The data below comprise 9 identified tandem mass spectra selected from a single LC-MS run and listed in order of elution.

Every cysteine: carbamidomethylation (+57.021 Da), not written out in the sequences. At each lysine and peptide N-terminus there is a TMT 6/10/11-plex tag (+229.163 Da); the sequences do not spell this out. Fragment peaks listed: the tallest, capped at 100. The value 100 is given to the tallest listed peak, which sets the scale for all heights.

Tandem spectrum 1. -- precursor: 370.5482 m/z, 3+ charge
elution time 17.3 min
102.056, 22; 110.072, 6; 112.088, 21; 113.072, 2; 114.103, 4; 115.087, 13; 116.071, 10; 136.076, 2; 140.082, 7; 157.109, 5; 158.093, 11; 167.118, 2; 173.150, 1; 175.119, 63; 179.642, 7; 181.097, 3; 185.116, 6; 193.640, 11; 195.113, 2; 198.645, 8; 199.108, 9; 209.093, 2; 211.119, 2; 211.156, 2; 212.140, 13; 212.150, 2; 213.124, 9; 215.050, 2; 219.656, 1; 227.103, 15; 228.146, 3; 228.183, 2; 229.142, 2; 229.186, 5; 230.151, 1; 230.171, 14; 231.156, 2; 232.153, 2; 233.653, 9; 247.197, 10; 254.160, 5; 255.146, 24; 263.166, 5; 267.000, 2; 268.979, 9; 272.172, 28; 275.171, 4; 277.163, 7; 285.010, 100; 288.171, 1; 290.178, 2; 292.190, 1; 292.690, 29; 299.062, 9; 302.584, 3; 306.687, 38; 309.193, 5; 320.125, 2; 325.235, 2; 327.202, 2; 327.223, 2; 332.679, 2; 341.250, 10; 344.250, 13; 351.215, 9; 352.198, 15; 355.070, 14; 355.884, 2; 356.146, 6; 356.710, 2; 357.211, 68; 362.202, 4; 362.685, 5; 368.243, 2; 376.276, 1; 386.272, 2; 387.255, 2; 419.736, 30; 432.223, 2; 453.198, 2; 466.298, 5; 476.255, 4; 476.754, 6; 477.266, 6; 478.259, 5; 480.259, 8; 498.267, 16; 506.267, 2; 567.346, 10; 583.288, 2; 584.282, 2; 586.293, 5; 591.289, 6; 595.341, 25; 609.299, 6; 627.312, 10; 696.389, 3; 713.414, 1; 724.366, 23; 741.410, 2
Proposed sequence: RPEEPPR, 99%
PTMs: only the fixed ones | Precursor mass error: +3.2 ppm | Bond coverage: 6 of 6 | Observed mass: 1108.623 Da | Order not shown by the fragments: none
Ions assigned: 175.119 y1 | 272.172 y2 | 185.116 y3 2+ | 498.267 y4 | 627.312 y5 | 724.366 y6 | 362.685 y6 2+ | 386.272 b1 | 193.640 b1 2+ | 306.687 b3 2+ | 741.410 b4 | 419.736 b5 2+ | 157.109 y1-H2O | 158.093 y1-NH3 | 254.160 y2-H2O | 255.146 y2-NH3 | 351.215 y3-H2O | 352.198 y3-NH3 | 480.259 y4-H2O | 609.299 y5-H2O | 466.298 b2-NH3 | 233.653 b2-NH3 2+ | 595.341 b3-NH3 | 362.202 b4-H2O 2+ | 713.414 a4 | 356.146 internal PEE | 453.198 internal PEEP | 102.056 imm E | 112.088 imm R-NH3 | 230.171 cleaved tag

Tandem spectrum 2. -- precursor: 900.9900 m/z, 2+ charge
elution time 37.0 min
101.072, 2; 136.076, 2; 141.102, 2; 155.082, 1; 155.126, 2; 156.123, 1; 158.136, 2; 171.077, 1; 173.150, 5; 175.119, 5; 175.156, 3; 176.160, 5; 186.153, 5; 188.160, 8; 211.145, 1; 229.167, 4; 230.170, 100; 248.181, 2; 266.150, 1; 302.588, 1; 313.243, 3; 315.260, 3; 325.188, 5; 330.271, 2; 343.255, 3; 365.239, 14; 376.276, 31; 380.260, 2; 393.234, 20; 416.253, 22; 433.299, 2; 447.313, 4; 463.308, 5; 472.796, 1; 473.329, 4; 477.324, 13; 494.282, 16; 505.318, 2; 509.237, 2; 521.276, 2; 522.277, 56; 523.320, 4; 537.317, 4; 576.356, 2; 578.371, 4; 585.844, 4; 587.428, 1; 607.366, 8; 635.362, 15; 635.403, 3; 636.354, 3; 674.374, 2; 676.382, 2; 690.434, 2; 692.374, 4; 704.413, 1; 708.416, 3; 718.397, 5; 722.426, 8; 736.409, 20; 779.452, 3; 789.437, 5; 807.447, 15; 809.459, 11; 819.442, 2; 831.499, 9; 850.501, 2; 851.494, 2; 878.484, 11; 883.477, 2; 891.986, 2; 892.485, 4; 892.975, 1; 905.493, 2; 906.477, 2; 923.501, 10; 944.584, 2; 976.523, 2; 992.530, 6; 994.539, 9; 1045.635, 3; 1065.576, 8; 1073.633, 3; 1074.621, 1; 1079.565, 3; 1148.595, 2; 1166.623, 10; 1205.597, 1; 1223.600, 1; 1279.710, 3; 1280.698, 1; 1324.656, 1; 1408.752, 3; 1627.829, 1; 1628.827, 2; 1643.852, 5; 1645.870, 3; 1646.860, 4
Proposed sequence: YEITAANSSGTTK, 90%
PTMs: only the fixed ones | Precursor mass error: -0.9 ppm | Bond coverage: 11 of 12 | Observed mass: 1799.965 Da | Order not shown by the fragments: S9-G10
Ions assigned: 376.276 y1 | 477.324 y2 | 578.371 y3 | 722.426 y5 | 809.459 y6 | 923.501 y7 | 994.539 y8 | 1065.576 y9 | 1166.623 y10 | 1279.710 y11 | 1408.752 y12 | 393.234 b1 | 522.277 b2 | 635.362 b3 | 736.409 b4 | 807.447 b5 | 878.484 b6 | 992.530 b7 | 1079.565 b8 | 1324.656 b11 | 704.413 y5-H2O | 905.493 y7-H2O | 906.477 y7-NH3 | 976.523 y8-H2O | 718.397 b4-H2O | 789.437 b5-H2O | 1205.597 b10-H2O | 365.239 a1 | 494.282 a2 | 607.366 a3 | 708.416 a4 | 779.452 a5 | 891.986 parent-H2O 2+ | 892.485 parent-NH3 2+ | 136.076 imm Y | 230.170 cleaved tag
Probable second peptide in the scan: KEDLEPPAQDQEAKEQEENEEAK (4+, m/z 900.98): 447.313 y2 | 576.356 y3 | 819.442 y5 | 831.499 b3 | 944.584 b4 | 1073.633 b5

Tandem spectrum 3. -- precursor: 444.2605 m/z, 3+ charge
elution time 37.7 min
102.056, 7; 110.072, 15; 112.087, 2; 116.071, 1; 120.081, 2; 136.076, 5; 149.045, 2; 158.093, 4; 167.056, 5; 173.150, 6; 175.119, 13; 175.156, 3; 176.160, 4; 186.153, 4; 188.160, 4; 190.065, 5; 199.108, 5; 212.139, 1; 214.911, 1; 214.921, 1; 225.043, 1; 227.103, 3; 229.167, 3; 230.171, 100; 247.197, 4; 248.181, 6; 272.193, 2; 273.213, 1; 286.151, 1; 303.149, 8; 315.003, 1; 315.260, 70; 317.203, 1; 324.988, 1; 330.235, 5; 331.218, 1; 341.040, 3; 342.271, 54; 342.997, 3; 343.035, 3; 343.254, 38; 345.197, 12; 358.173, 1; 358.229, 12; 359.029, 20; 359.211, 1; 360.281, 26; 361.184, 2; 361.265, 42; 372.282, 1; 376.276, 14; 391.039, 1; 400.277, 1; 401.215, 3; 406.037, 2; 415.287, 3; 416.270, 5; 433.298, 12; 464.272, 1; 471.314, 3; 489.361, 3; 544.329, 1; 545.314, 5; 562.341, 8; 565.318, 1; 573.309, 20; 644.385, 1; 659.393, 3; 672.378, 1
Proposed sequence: DVEVPEGK, 90%
PTMs: only the fixed ones | Precursor mass error: +3.8 ppm | Bond coverage: 6 of 7 | Observed mass: 1329.760 Da | Order not shown by the fragments: V2-E3
Ions assigned: 376.276 y1 | 433.298 y2 | 562.341 y3 | 659.393 y4 | 345.197 b1 | 573.309 b3 | 672.378 b4 | 415.287 y2-H2O | 544.329 y3-H2O | 317.203 a1 | 416.270 a2 | 545.314 a3 | 644.385 a4 | 102.056 imm E | 230.171 cleaved tag

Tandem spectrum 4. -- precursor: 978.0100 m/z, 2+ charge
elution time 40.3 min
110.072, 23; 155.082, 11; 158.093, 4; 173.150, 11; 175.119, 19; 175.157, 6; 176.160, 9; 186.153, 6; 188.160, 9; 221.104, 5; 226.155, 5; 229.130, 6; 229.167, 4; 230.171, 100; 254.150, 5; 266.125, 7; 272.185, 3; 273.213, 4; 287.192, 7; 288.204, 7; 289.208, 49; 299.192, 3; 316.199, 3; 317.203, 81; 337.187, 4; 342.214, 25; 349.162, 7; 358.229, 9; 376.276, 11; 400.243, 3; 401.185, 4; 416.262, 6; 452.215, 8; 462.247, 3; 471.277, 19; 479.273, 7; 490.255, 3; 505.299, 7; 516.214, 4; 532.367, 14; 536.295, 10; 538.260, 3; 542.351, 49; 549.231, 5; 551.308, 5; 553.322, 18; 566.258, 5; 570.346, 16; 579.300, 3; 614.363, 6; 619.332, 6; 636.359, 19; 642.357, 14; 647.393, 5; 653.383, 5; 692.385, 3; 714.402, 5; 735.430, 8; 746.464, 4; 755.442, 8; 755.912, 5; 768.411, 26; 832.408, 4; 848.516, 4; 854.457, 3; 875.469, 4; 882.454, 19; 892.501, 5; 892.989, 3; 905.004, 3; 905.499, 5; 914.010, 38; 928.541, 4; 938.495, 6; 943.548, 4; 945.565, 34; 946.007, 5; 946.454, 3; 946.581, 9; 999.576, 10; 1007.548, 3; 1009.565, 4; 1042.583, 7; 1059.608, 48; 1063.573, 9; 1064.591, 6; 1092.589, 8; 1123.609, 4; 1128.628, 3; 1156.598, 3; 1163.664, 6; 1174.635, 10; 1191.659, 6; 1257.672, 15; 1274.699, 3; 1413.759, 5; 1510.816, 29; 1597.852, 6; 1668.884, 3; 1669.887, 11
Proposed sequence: SPGVM[Oxidation]DNPLVM[Oxidation]HQLR, 99%
PTMs: oxidation on M5 and oxidation on M11 | Precursor mass error: +4.4 ppm | Bond coverage: 10 of 14 | Observed mass: 1954.005 Da | Order not shown by the fragments: P2-G3, M5-D6, P8-L9, V10-M11
Ions assigned: 175.119 y1 | 288.204 y2 | 416.262 y3 | 553.322 y4 | 1009.565 y8 | 1123.609 y9 | 317.203 b1 | 471.277 b3 | 570.346 b4 | 832.408 b6 | 946.454 b7 | 1156.598 b9 | 158.093 y1-NH3 | 536.295 y4-NH3 | 636.359 y5-CH4SO | 735.430 y6-CH4SO | 848.516 y7-CH4SO | 945.565 y8-CH4SO | 1059.608 y9-CH4SO | 1174.635 y10-CH4SO | 653.383 b5-CH4SO | 768.411 b6-CH4SO | 882.454 b7-CH4SO | 1092.589 b9-CH4SO | 1191.659 b10-CH4SO | 289.208 a1 | 542.351 a4 | 946.007 parent-CH4SO 2+ | 254.150 internal PGV | 401.185 internal PGVM[Oxidation] | 516.214 internal PGVM[Oxidation]D | 110.072 imm H | 230.171 cleaved tag

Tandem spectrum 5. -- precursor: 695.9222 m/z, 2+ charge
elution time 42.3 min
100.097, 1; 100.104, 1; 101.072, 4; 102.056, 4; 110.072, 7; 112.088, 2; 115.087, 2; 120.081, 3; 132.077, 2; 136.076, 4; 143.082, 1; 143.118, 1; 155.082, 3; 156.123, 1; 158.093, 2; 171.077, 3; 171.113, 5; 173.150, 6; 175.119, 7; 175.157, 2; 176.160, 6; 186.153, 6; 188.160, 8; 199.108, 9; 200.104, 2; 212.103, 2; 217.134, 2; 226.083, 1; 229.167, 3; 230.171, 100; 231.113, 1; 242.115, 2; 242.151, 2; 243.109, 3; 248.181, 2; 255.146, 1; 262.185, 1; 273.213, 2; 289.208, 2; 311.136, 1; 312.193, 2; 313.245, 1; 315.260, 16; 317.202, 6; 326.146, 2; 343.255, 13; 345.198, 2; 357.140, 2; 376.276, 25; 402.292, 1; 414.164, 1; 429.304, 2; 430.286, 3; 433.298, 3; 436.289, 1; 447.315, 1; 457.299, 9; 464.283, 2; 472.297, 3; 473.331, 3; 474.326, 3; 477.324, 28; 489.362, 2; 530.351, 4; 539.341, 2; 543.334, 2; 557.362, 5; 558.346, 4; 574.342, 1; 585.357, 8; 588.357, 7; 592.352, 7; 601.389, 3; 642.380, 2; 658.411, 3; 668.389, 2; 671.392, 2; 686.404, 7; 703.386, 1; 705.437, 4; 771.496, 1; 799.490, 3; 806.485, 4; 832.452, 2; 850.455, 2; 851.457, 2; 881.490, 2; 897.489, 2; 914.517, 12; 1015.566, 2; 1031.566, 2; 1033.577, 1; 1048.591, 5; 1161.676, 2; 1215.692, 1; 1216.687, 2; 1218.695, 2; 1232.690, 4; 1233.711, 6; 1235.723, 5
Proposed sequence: INQTLDTK, 99%
PTMs: only the fixed ones | Precursor mass error: +4.7 ppm | Bond coverage: 7 of 7 | Observed mass: 1389.830 Da | Order not shown by the fragments: none
Ions assigned: 376.276 y1 | 477.324 y2 | 592.352 y3 | 705.437 y4 | 806.485 y5 | 1048.591 y7 | 343.255 b1 | 457.299 b2 | 585.357 b3 | 686.404 b4 | 799.490 b5 | 914.517 b6 | 1015.566 b7 | 574.342 y3-H2O | 1031.566 y7-NH3 | 668.389 b4-H2O | 897.489 b6-NH3 | 315.260 a1 | 429.304 a2 | 557.362 a3 | 658.411 a4 | 771.496 a5 | 101.072 imm Q | 230.171 cleaved tag

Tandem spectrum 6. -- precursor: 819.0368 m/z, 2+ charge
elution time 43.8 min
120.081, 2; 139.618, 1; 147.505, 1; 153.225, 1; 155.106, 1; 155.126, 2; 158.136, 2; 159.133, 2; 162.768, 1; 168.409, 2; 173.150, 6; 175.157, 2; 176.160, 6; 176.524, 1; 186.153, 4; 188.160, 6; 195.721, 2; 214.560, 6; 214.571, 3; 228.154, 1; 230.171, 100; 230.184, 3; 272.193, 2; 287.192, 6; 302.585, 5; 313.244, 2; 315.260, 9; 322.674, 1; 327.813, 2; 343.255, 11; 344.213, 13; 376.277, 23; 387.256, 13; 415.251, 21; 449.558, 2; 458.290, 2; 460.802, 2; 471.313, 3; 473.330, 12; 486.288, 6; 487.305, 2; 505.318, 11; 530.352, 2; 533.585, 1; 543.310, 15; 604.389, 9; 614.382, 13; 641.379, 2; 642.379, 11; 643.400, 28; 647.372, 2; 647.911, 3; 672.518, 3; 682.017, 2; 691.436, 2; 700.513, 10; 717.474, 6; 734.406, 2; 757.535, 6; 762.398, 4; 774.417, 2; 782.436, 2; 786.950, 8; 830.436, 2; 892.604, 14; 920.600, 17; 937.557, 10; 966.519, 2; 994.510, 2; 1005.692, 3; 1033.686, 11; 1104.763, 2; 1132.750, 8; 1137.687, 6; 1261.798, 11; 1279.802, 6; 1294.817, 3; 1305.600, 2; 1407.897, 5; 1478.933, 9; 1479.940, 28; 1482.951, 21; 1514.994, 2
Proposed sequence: IKGYIVEK, 99%
PTMs: only the fixed ones | Precursor mass error: +3.6 ppm | Bond coverage: 7 of 7 | Observed mass: 1636.059 Da | Order not shown by the fragments: none
Ions assigned: 376.277 y1 | 505.318 y2 | 604.389 y3 | 717.474 y4 | 937.557 y6 | 1294.817 y7 | 647.911 y7 2+ | 343.255 b1 | 700.513 b2 | 757.535 b3 | 920.600 b4 | 460.802 b4 2+ | 1033.686 b5 | 1132.750 b6 | 1261.798 b7 | 487.305 y2-H2O | 315.260 a1 | 672.518 a2 | 892.604 a4 | 1005.692 a5 | 1104.763 a6 | 691.436 internal KGYI | 230.171 cleaved tag

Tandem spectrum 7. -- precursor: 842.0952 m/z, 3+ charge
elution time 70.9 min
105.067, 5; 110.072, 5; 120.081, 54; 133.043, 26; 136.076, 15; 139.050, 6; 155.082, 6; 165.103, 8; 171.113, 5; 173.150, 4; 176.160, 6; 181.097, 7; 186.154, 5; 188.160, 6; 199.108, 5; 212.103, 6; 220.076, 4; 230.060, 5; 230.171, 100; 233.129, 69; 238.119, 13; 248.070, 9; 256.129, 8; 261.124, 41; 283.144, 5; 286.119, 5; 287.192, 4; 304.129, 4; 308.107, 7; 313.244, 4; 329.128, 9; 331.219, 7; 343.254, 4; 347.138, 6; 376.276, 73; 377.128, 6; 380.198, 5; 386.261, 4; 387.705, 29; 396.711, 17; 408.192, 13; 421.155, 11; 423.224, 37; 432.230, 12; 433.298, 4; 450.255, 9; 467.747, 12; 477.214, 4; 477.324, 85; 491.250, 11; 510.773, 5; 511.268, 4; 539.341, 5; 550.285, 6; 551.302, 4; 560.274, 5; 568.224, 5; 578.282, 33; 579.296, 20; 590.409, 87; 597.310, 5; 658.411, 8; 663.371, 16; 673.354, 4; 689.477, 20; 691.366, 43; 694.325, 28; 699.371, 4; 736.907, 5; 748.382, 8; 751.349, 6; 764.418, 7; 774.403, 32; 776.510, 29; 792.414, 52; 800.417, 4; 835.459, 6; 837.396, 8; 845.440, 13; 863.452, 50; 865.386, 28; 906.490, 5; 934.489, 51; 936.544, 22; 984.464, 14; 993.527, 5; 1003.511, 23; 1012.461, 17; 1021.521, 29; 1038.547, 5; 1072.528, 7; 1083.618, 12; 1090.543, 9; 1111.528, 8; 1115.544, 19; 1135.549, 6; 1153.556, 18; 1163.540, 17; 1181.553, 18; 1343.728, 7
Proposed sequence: TCSLTAASCPYFCSVLTK, 99%
PTMs: only the fixed ones | Precursor mass error: +2.4 ppm | Bond coverage: 16 of 17 | Observed mass: 2523.264 Da | Order not shown by the fragments: P10-Y11
Ions assigned: 376.276 y1 | 477.324 y2 | 590.409 y3 | 689.477 y4 | 776.510 y5 | 936.544 y6 | 1083.618 y7 | 1343.728 y9 | 331.219 b1 | 491.250 b2 | 578.282 b3 | 691.366 b4 | 792.414 b5 | 863.452 b6 | 934.489 b7 | 1021.521 b8 | 1181.553 b9 | 287.192 y3-NH3 2+ | 560.274 b3-H2O | 673.354 b4-H2O | 774.403 b5-H2O | 845.440 b6-H2O | 1003.511 b8-H2O | 1163.540 b9-H2O | 550.285 a3 | 663.371 a4 | 764.418 a5 | 835.459 a6 | 906.490 a7 | 993.527 a8 | 1153.556 a9 | 220.076 internal CS-CO | 230.060 internal CS-H2O | 233.129 internal PY-CO | 248.070 internal CS | 261.124 internal PY | 308.107 internal FC | 329.128 internal CSV-H2O | 347.138 internal CSV | 408.192 internal PYF | 421.155 internal CPY | 568.224 internal CPYF | 120.081 imm F | 133.043 imm C(cam) | 136.076 imm Y | 230.171 cleaved tag

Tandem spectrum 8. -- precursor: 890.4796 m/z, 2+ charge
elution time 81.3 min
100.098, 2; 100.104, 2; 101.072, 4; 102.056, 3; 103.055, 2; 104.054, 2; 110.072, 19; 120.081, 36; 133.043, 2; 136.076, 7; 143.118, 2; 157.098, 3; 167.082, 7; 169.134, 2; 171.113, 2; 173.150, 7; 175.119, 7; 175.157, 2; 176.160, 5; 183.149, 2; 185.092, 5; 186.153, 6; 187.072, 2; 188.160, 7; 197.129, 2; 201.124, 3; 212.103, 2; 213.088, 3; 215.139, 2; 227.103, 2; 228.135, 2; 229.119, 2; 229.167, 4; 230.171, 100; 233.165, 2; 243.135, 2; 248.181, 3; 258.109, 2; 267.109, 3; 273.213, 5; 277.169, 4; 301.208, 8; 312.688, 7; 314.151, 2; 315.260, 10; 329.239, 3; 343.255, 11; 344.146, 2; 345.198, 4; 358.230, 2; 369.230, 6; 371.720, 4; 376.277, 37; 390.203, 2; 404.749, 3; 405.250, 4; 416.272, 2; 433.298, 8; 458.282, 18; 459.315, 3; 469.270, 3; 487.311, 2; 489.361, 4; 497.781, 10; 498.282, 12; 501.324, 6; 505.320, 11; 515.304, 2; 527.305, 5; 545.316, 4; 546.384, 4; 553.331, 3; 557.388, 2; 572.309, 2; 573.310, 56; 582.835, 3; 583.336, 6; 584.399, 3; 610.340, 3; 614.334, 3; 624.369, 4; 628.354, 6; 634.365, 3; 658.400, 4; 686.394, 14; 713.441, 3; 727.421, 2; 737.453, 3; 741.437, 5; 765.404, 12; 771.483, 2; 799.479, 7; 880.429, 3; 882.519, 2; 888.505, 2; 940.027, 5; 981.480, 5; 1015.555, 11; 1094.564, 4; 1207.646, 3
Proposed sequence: LDDILTDMEEK, 99%
PTMs: only the fixed ones | Precursor mass error: +3.9 ppm | Bond coverage: 10 of 10 | Observed mass: 1778.945 Da | Order not shown by the fragments: none
Ions assigned: 376.277 y1 | 505.320 y2 | 634.365 y3 | 765.404 y4 | 880.429 y5 | 981.480 y6 | 1094.564 y7 | 1207.646 y8 | 343.255 b1 | 458.282 b2 | 573.310 b3 | 686.394 b4 | 799.479 b5 | 1015.555 b7 | 487.311 y2-H2O | 882.519 b6-H2O | 315.260 a1 | 545.316 a3 | 658.400 a4 | 771.483 a5 | 344.146 internal DDI | 102.056 imm E | 104.054 imm M | 230.171 cleaved tag

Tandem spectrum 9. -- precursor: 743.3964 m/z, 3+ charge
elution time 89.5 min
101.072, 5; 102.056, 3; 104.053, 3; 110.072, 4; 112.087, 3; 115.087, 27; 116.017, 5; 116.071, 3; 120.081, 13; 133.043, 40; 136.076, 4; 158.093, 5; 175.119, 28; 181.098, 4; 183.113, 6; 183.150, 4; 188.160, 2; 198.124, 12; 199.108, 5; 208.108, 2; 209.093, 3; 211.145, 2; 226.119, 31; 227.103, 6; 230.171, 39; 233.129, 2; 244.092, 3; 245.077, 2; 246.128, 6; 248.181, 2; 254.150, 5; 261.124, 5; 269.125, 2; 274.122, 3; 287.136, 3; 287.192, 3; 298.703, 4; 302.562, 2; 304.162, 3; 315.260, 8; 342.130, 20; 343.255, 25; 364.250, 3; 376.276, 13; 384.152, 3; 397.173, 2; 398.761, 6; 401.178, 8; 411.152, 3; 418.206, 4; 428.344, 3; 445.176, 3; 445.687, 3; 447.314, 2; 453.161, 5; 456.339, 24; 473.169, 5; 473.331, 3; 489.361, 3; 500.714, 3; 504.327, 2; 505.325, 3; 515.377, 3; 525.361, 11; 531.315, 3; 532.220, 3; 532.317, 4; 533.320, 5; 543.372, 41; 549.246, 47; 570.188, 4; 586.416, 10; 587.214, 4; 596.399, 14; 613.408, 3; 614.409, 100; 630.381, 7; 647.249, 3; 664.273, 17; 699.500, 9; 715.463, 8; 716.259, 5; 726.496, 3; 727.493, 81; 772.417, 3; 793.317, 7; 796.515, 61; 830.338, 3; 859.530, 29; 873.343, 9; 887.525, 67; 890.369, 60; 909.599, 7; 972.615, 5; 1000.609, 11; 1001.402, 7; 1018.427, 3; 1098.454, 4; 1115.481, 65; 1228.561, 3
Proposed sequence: LLSALCILPQPEDMNER, 99%
PTMs: only the fixed ones | Precursor mass error: +5.8 ppm | Bond coverage: 16 of 16 | Observed mass: 2227.167 Da | Order not shown by the fragments: none
Ions assigned: 175.119 y1 | 304.162 y2 | 418.206 y3 | 549.246 y4 | 664.273 y5 | 793.317 y6 | 890.369 y7 | 445.687 y7 2+ | 1018.427 y8 | 1115.481 y9 | 1228.561 y10 | 343.255 b1 | 456.339 b2 | 543.372 b3 | 614.409 b4 | 727.493 b5 | 887.525 b6 | 1000.609 b7 | 158.093 y1-NH3 | 287.136 y2-NH3 | 401.178 y3-NH3 | 532.220 y4-NH3 | 647.249 y5-NH3 | 873.343 y7-NH3 | 1001.402 y8-NH3 | 500.714 y8-H2O 2+ | 1098.454 y9-NH3 | 525.361 b3-H2O | 596.399 b4-H2O | 315.260 a1 | 428.344 a2 | 515.377 a3 | 586.416 a4 | 699.500 a5 | 859.530 a6 | 972.615 a7 | 183.150 internal LP-CO | 198.124 internal PQ-CO | 199.108 internal PE-CO | 209.093 internal PE-H2O | 211.145 internal LP | 226.119 internal PQ | 227.103 internal PE | 244.092 internal NE | 245.077 internal ED | 246.128 internal LC-CO | 274.122 internal LC | 342.130 internal PED | 473.169 internal PEDM | 587.214 internal PEDMN | 716.259 internal PEDMNE | 101.072 imm Q | 102.056 imm E | 104.053 imm M | 112.087 imm R-NH3 | 133.043 imm C(cam) | 230.171 cleaved tag

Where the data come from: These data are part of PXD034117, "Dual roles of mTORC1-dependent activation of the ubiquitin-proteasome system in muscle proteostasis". The biological source of the sample is Mus musculus. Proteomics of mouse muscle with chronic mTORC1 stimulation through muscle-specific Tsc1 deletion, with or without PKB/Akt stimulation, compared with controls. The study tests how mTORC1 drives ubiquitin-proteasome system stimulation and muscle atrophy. Experimental condition: material: skeletal muscle. Proteins were cut into peptides with trypsin. Instrument used: Q Exactive HF.